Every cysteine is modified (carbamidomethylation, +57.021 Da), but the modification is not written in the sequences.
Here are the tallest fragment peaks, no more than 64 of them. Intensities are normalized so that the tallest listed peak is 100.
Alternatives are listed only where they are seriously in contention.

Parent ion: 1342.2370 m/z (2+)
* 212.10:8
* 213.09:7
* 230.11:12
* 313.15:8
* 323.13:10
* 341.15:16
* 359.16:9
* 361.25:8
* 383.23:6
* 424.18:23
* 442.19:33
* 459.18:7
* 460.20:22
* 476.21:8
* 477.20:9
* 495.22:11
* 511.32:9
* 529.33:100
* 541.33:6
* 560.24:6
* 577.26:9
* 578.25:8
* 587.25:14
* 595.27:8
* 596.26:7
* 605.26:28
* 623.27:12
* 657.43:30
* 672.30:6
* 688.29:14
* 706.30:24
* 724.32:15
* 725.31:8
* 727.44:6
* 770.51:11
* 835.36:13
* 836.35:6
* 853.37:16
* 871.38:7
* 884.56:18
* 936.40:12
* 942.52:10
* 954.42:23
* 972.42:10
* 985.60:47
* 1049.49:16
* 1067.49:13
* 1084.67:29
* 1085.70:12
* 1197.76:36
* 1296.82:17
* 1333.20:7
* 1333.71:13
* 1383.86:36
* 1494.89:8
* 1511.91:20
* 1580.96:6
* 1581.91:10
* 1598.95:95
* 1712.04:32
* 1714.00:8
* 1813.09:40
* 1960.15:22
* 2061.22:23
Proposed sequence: ETQTYTFTISQSVLVTNLKPATIK [very high, 99%]
Modifications: none | Calculated mass: 2682.4480 Da | Explained intensity: 74% | Cleavages seen: 18 of 23 | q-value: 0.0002 | Protein: Alpha-2-macroglobulin like 1 (A2ML1, F1MB32) | Location: 1415-1438
Assignments: 212.10 int. TQ-H2O | 213.09 b2-H2O | 230.11 int. TQ | 341.15 b3-H2O | 359.16 b3 | 361.25 y3 | 383.23 int. PATI | 442.19 b4-H2O | 460.20 b4 | 511.32 y5-H2O | 529.33 y5 | 595.27 a5 | 605.26 b5-H2O | 623.27 b5 | 657.43 y6 | 706.30 b6-H2O | 724.32 b6 | 770.51 y7 | 853.37 b7-H2O | 871.38 b7 | 884.56 y8 | 954.42 b8-H2O | 972.42 b8 | 985.60 y9 | 1084.67 y10 | 1197.76 y11 | 1296.82 y12 | 1333.71 parent-NH3 2+ | 1383.86 y13 | 1494.89 y14-NH3 | 1511.91 y14 | 1581.91 y15-NH3 | 1598.95 y15 | 1712.04 y16 | 1813.09 y17 | 1960.15 y18

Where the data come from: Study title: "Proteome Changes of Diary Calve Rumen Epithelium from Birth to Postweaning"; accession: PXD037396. The sample analysed here came from Bos taurus. Sample details: strain: Holstein; material: rumen epithelium. The proteins were cleaved with trypsin. How were the spectra acquired? On Q Exactive HF, using HCD.